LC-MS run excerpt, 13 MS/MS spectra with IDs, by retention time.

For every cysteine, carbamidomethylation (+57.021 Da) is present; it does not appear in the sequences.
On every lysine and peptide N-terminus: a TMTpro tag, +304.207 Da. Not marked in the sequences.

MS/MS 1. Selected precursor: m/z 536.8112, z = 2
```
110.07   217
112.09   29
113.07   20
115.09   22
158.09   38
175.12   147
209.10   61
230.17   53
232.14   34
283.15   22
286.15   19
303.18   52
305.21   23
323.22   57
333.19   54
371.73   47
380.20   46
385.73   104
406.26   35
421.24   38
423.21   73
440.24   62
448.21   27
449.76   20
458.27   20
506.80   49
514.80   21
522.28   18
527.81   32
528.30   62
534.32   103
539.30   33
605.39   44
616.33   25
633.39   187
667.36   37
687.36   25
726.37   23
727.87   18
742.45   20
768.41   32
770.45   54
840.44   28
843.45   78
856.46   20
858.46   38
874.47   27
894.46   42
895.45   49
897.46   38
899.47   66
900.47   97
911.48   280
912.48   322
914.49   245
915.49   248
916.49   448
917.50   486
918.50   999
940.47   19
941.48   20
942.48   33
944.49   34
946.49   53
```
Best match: TQVHAGR (99%)
Assignments:
m/z 110.07: immonium H
m/z 633.39: b3+
m/z 175.12: y1+
m/z 385.73: b4++
m/z 534.32: b2+
m/z 423.21: y4-NH3+
m/z 440.24: y4+
m/z 528.30: parent-NH3++
m/z 770.45: b4+
m/z 303.18: y3+
m/z 605.39: a3+
m/z 421.24: b5++
m/z 158.09: y1-NH3+
m/z 667.36: y6+
m/z 406.26: b1+
m/z 232.14: y2+
m/z 539.30: y5+
m/z 527.81: parent-H2O++
m/z 112.09: immonium R-NH3
m/z 305.21: intact tag
m/z 742.45: a4+
m/z 449.76: b6++
m/z 286.15: y3-NH3+
m/z 522.28: y5-NH3+

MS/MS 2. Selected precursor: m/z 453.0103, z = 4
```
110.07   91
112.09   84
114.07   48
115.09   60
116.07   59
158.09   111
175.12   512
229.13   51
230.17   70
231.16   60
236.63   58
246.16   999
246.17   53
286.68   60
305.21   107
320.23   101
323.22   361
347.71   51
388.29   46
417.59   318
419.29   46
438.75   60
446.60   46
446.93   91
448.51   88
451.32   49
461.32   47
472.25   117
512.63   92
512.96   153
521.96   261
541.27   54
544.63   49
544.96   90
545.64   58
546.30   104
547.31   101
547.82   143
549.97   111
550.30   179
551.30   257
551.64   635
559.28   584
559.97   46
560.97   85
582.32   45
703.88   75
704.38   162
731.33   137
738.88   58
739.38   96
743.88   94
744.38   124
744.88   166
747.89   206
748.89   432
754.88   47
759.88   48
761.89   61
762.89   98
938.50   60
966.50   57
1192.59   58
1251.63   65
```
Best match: RQGKGDSPEAR (99%)
Assignments:
m/z 246.16: y2+
m/z 559.28: y5+
m/z 175.12: y1+
m/z 417.59: b6+++
m/z 521.96: b9+++
m/z 731.33: y7+
m/z 472.25: y4+
m/z 158.09: y1-NH3+
m/z 305.21: intact tag
m/z 448.51: parent-H2O++++
m/z 112.09: immonium R-NH3
m/z 231.16: b1++
m/z 286.68: b2-NH3++
m/z 545.64: b10+++
m/z 236.63: y4++
m/z 541.27: y5-H2O+
m/z 229.13: y2-NH3+
m/z 461.32: b1+
m/z 446.60: b7+++
m/z 582.32: y8++

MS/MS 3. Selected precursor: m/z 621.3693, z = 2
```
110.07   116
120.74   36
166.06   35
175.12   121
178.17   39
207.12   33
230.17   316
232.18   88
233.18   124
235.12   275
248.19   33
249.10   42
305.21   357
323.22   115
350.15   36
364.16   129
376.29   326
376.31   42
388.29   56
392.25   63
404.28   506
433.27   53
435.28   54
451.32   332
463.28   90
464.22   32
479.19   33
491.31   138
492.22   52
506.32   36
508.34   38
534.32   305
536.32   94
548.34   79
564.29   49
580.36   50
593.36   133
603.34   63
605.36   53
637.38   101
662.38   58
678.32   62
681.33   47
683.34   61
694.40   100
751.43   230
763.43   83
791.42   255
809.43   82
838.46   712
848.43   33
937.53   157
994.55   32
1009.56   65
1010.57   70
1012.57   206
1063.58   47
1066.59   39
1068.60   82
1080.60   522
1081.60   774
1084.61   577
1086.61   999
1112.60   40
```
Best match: VSGGGEK (99%)
Assignments:
m/z 838.46: y6+
m/z 404.28: b1+
m/z 305.21: intact tag
m/z 451.32: y1+
m/z 376.29: a1+
m/z 791.42: b6+
m/z 751.43: y5+
m/z 491.31: b2+
m/z 637.38: y3+
m/z 694.40: y4+
m/z 763.43: a6+
m/z 548.34: b3+
m/z 662.38: b5+
m/z 605.36: b4+
m/z 580.36: y2+

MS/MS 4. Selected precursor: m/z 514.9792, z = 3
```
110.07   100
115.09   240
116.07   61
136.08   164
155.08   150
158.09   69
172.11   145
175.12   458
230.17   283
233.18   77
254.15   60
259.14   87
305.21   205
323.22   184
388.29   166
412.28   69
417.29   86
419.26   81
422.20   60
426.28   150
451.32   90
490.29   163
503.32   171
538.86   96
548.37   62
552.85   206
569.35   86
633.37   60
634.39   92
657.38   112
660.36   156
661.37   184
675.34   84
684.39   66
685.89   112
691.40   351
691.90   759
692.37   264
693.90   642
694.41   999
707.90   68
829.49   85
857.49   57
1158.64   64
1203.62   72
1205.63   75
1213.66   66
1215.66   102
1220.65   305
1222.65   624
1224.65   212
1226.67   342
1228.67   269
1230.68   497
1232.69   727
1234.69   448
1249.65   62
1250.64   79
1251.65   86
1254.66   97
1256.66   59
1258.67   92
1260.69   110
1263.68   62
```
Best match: NKPGVYTR (99%)
Assignments:
m/z 175.12: y1+
m/z 692.37: y6+
m/z 552.85: b5++
m/z 305.21: intact tag
m/z 503.32: b4++
m/z 136.08: immonium Y
m/z 426.28: b2++
m/z 634.39: b6++
m/z 259.14: y2-NH3+
m/z 675.34: y6-NH3+
m/z 419.26: b1+
m/z 158.09: y1-NH3+
m/z 422.20: y3-NH3+

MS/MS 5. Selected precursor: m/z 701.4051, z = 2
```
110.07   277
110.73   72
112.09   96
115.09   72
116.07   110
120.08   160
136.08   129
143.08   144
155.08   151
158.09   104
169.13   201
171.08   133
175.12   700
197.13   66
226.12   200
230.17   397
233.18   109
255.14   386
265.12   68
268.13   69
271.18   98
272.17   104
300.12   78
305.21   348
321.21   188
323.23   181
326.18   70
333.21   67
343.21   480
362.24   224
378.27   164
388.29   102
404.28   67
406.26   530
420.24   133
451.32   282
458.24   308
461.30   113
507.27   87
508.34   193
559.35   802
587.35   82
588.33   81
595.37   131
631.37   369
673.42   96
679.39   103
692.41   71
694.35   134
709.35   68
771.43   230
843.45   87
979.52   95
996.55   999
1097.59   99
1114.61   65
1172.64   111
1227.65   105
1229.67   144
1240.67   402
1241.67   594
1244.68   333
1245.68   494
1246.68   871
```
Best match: TPQPDSALIR (95%)
Assignments:
m/z 996.55: y9+
m/z 559.35: y5+
m/z 175.12: y1+
m/z 406.26: b1+
m/z 631.37: b3+
m/z 305.21: intact tag
m/z 771.43: y7+
m/z 378.27: a1+
m/z 158.09: y1-NH3+
m/z 271.18: y2-NH3+
m/z 112.09: immonium R-NH3
m/z 979.52: y9-NH3+
m/z 843.45: b5+
m/z 300.12: internal PDS
m/z 1114.61: b8+

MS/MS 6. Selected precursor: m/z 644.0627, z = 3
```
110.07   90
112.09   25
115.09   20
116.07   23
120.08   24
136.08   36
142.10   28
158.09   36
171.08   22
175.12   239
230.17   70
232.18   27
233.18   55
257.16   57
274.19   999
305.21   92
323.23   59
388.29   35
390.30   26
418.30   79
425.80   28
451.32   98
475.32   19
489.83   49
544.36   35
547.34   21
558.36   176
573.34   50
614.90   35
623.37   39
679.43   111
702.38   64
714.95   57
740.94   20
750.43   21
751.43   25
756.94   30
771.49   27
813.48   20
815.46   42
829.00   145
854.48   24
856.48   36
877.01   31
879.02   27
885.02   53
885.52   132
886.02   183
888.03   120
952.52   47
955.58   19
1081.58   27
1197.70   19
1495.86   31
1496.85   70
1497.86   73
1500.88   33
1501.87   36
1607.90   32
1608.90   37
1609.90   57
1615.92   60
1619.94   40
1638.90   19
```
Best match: LKQHIEAIDVR (99%)
Assignments:
m/z 274.19: y2+
m/z 175.12: y1+
m/z 558.36: b4++
m/z 829.00: b9++
m/z 679.43: b6++
m/z 305.21: intact tag
m/z 110.07: immonium H
m/z 418.30: b1+
m/z 702.38: y6+
m/z 257.16: y2-NH3+
m/z 714.95: b7++
m/z 573.34: y5+
m/z 489.83: b3++
m/z 952.52: y8+
m/z 815.46: y7+
m/z 158.09: y1-NH3+
m/z 614.90: b5++
m/z 1495.86: y10-NH3+
m/z 756.94: y10++
m/z 425.80: b2++
m/z 771.49: b8++
m/z 390.30: a1+
m/z 112.09: immonium R-NH3

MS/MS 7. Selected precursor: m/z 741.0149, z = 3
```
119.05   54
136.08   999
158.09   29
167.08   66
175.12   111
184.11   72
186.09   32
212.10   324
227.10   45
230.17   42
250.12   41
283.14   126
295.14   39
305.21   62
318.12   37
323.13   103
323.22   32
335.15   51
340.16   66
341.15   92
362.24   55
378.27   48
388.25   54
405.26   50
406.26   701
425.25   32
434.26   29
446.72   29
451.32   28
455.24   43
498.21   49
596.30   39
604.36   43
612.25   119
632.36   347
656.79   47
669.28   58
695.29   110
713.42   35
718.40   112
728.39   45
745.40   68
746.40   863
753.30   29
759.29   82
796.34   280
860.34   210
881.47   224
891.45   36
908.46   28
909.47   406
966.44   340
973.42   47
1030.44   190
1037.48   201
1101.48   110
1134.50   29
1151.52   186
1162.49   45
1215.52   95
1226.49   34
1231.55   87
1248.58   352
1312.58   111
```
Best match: TPENYPNAGLTM[+15.9949]NYCR (99%)
Assignments:
m/z 136.08: immonium Y
m/z 746.40: b4+
m/z 406.26: b1+
m/z 909.47: b5+
m/z 1248.58: y11-CH4SO+
m/z 632.36: b3+
m/z 966.44: y8-CH4SO+
m/z 212.10: internal PN
m/z 796.34: y6-CH4SO+
m/z 881.47: a5+
m/z 860.34: y6+
m/z 1037.48: y9-CH4SO+
m/z 1030.44: y8+
m/z 1151.52: y10-CH4SO+
m/z 283.14: internal PNA
m/z 612.25: y4+
m/z 718.40: a4+
m/z 1312.58: y11+
m/z 175.12: y1+
m/z 1101.48: y9+
m/z 695.29: y5-CH4SO+
m/z 323.13: internal PEN-H2O
m/z 1215.52: y10+
m/z 341.15: internal PEN
m/z 759.29: y5+
m/z 184.11: internal PN-CO
m/z 340.16: internal PNAG
m/z 305.21: intact tag
m/z 335.15: y2+
m/z 498.21: y3+
m/z 378.27: a1+
m/z 656.79: y11++
m/z 973.42: y7+
m/z 728.39: b4-H2O+
m/z 227.10: internal PE
m/z 604.36: a3+
m/z 318.12: y2-NH3+
m/z 891.45: b5-H2O+
m/z 186.09: internal NA
m/z 158.09: y1-NH3+

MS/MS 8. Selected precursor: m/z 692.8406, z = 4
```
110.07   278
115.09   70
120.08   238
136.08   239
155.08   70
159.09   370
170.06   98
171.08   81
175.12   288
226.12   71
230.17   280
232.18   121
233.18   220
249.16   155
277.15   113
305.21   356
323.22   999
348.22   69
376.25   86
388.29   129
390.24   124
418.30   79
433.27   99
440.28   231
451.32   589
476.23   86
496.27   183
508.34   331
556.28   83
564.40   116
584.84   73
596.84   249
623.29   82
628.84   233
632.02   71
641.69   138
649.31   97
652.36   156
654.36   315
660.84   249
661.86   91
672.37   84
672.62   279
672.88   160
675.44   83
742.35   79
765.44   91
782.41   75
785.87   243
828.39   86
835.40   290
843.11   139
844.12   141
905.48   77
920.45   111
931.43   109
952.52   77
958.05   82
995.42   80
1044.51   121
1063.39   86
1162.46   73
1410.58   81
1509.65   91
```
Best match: WYQM[+15.9949]GIVSWGEGCDRDGK (99%)
Assignments:
m/z 451.32: y1+
m/z 159.09: immonium W
m/z 305.21: intact tag
m/z 508.34: y2+
m/z 654.36: b2+
m/z 835.40: y12++
m/z 785.87: y11++
m/z 136.08: immonium Y
m/z 390.24: y4++
m/z 920.45: y14++
m/z 649.31: y9++
m/z 556.28: y7++
m/z 742.35: y10++
m/z 782.41: b3+

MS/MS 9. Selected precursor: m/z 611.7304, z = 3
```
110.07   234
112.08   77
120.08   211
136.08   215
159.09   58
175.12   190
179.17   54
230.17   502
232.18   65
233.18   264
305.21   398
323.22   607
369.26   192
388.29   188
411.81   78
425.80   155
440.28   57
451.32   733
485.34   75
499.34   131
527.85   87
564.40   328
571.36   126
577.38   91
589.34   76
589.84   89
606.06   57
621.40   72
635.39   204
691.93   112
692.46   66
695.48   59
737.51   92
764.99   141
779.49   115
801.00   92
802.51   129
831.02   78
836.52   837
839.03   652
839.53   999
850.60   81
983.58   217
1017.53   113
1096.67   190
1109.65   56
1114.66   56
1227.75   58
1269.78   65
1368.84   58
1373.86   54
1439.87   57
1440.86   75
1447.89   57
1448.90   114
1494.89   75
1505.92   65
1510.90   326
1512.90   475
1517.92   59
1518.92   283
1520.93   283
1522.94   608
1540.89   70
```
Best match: KLFGSQLK (99%)
Assignments:
m/z 836.52: y5+
m/z 451.32: y1+
m/z 305.21: intact tag
m/z 564.40: y2+
m/z 983.58: y6+
m/z 120.08: immonium F
m/z 635.39: b6++
m/z 369.26: b1++
m/z 1096.67: y7+
m/z 425.80: b2++
m/z 499.34: b3++
m/z 571.36: b5++
m/z 779.49: y4+
m/z 691.93: b7++
m/z 737.51: b1+
m/z 527.85: b4++
m/z 850.60: b2+
m/z 692.46: y3+
m/z 1269.78: b6+
m/z 606.06: parent-NH3+++

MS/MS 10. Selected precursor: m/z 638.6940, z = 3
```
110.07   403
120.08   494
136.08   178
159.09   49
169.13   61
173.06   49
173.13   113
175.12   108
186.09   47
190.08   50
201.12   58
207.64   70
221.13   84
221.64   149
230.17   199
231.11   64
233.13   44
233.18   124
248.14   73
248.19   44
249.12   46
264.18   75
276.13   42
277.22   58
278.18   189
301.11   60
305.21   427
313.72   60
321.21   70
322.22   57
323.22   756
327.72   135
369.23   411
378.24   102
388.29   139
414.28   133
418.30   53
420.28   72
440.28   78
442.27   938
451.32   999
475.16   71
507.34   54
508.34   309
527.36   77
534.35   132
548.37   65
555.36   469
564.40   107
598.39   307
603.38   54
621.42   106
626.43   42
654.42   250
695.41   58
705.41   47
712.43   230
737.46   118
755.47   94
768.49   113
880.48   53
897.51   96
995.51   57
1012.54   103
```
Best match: HIVTFDGQNFK (99%)
Assignments:
m/z 451.32: y1+
m/z 442.27: b1+
m/z 120.08: immonium F
m/z 555.36: b2+
m/z 305.21: intact tag
m/z 369.23: b4-H2O++
m/z 110.07: immonium H
m/z 598.39: y2+
m/z 654.42: b3+
m/z 712.43: y3+
m/z 278.18: b2++
m/z 221.64: b1++
m/z 327.72: b3++
m/z 414.28: a1+
m/z 737.46: b4-H2O+
m/z 173.13: internal VT-CO
m/z 1012.54: y6+
m/z 378.24: b4++
m/z 897.51: y5+
m/z 755.47: b4+
m/z 221.13: internal TF-CO
m/z 527.36: a2+
m/z 231.11: internal TF-H2O
m/z 301.11: internal DGQ
m/z 201.12: internal VT
m/z 695.41: y3-NH3+
m/z 995.51: y6-NH3+
m/z 880.48: y5-NH3+
m/z 173.06: internal DG
m/z 186.09: internal GQ
m/z 249.12: internal TF
m/z 626.43: a3+

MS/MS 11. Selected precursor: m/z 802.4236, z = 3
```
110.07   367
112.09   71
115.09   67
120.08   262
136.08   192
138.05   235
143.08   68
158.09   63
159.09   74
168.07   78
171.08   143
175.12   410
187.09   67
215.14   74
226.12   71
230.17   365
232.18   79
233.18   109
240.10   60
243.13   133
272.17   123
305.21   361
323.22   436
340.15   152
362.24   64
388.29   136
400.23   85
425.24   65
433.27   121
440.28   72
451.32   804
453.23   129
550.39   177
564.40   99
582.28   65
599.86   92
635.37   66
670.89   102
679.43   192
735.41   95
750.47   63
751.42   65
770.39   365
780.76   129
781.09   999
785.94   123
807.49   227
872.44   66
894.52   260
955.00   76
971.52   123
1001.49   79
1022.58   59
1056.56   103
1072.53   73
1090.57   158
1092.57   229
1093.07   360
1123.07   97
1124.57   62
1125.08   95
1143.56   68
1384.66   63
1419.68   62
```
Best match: QGKFEAAETLEEAAM[+15.9949]R (90%)
Assignments:
m/z 781.09: parent-CH4SO+++
m/z 175.12: y1+
m/z 305.21: intact tag
m/z 120.08: immonium F
m/z 785.94: b9++
m/z 971.52: b12++
m/z 433.27: b1+
m/z 670.89: b7++
m/z 735.41: b8++
m/z 599.86: b5++
m/z 400.23: y4-CH4SO+
m/z 1001.49: y9-CH4SO+
m/z 1072.53: y10-CH4SO+
m/z 112.09: immonium R-NH3
m/z 1143.56: y11-CH4SO+
m/z 635.37: b6++
m/z 872.44: y8-CH4SO+
m/z 158.09: y1-NH3+
m/z 1419.68: y13-CH4SO+

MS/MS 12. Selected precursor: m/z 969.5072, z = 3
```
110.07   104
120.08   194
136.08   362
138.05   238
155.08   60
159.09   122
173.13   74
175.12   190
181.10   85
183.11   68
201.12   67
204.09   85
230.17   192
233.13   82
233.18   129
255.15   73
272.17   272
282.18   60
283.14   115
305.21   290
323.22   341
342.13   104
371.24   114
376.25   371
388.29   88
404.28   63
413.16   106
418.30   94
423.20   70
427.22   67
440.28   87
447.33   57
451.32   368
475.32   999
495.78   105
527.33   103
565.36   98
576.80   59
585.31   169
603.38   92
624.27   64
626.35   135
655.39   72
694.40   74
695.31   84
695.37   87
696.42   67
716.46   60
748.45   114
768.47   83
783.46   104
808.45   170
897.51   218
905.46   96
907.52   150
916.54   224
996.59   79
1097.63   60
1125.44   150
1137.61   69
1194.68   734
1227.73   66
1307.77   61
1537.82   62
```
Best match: AVPPNNSNAAEDDLPTVELQGVVPR (99%)
Assignments:
m/z 475.32: b2+
m/z 1194.68: y11+
m/z 376.25: b1+
m/z 305.21: intact tag
m/z 272.17: y2+
m/z 897.51: b6+
m/z 175.12: y1+
m/z 371.24: y3+
m/z 783.46: b5+
m/z 527.33: y5+
m/z 768.47: y7+
m/z 996.59: y9+
m/z 255.15: y2-NH3+
m/z 655.39: y6+
m/z 423.20: internal PPNN
m/z 427.22: internal DLPT
m/z 624.27: internal PPNNSN
m/z 1537.82: y14+
m/z 1307.77: y12+
m/z 1097.63: y10+
m/z 447.33: a2+

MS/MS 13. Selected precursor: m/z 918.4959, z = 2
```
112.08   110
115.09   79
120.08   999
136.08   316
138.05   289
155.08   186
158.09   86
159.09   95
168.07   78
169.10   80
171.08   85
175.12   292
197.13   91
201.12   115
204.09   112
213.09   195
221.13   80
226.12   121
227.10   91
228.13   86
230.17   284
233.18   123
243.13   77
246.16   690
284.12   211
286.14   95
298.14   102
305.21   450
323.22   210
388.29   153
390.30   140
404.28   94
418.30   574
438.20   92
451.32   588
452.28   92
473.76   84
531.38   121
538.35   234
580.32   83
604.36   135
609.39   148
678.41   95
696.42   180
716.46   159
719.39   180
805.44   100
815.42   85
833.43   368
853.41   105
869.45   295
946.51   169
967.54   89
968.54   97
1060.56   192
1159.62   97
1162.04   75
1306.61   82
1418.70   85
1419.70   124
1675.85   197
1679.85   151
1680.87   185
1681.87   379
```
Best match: LLSSFDFFLTDAR (90%)
Assignments:
m/z 120.08: immonium F
m/z 246.16: y2+
m/z 418.30: b1+
m/z 305.21: intact tag
m/z 869.45: y7+
m/z 175.12: y1+
m/z 390.30: a1+
m/z 1419.70: y12+ isotope
m/z 531.38: b2+
m/z 968.54: b6+ isotope
m/z 967.54: b6+
m/z 158.09: y1-NH3+
m/z 1418.70: y12+

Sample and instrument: The sample was taken from Homo sapiens. The proteins were cleaved with trypsin. Data were collected with HCD fragmentation on Orbitrap Exploris 480.